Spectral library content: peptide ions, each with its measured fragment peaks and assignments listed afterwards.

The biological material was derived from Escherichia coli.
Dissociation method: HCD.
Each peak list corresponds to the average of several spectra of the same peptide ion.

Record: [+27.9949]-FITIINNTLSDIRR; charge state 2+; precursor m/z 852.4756
372.19 <1.00> b3-18
485.27 <0.73> b4-18
843.97 <0.70> precursor-17(2+)
444.30 <0.66> y3
390.20 <0.64> b3
843.47 <0.61> precursor-18(2+)
175.12 <0.60> y1
159.09 <0.48>
289.15 <0.42> b2
1071.56 <0.38> y9-17
1184.64 <0.35> y10-17
503.29 <0.28> b4
1088.57 <0.27> y9
136.08 <0.23>
830.46 <0.22>
1201.66 <0.21> y10
708.40 <0.17> y12(2+)
601.33 <0.16> y10(2+)
957.52 <0.13> y8-17
974.53 <0.12> y8
657.88 <0.12> y11(2+)
1529.82 <0.12> b13
544.80 <0.11> y9(2+)
129.10 <0.11>
1547.83 <0.11>
120.08 <0.10> imm. F
485.21 <0.09>
1054.53 <0.09>
213.18 <0.09>
616.37 <0.09> b5
811.48 <0.09>
213.12 <0.09>
187.14 <0.09> int. IT-28
147.11 <0.09>
427.28 <0.08> y3-17
1167.60 <0.08>
742.42 <0.08> y6-17
559.33 <0.08> y4
261.16 <0.07> a2
1297.72 <0.07> y11-17
288.20 <0.07>
346.18 <0.06>
629.34 <0.06> y5-17
199.18 <0.06> int. II-28
487.77 <0.06> y8(2+)
542.30 <0.06> y4-17
215.14 <0.06> int. IT
197.13 <0.05> int. IT-18
1027.55 <0.05>
945.50 <0.05> b8
821.45 <0.04>
112.09 <0.04> imm. R-17
1053.53 <0.04>
932.48 <0.04>
536.28 <0.04> y9-17(2+)
1398.75 <0.04> y12-17
227.18 <0.03> int. II
1183.64 <0.03> y10-18
914.47 <0.03>
110.07 <0.03>
1045.57 <0.03>
834.96 <0.03>
1028.54 <0.03>
228.13 <0.03> int. IN
Confidence: confident